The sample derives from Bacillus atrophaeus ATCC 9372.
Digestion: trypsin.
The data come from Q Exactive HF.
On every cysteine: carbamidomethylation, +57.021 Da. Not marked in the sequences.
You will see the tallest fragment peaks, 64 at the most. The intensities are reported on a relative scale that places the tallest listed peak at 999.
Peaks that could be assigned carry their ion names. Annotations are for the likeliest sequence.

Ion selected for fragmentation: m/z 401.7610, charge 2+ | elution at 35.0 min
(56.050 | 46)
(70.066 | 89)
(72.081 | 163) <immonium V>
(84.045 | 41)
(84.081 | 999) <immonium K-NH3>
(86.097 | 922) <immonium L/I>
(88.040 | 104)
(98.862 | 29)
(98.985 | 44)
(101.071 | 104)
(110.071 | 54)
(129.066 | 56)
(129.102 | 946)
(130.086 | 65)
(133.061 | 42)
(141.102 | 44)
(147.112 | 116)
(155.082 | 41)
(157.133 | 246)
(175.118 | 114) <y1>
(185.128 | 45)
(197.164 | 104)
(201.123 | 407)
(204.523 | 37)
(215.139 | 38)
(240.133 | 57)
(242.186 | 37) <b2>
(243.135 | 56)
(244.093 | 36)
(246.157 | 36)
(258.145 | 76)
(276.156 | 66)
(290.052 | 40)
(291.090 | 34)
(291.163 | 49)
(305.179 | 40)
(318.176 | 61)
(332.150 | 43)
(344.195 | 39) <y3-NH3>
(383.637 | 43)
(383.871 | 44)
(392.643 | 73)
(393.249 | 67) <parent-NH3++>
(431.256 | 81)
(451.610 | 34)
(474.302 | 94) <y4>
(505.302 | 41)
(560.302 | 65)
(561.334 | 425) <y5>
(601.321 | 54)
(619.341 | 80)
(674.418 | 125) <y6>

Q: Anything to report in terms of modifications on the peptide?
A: Modifications to report: none.

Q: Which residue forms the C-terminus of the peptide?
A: Arginine [R].

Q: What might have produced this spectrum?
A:
1. KLSLSVR	fairly confident, 90%

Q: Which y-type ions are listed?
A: y1, y4, y5 and y6.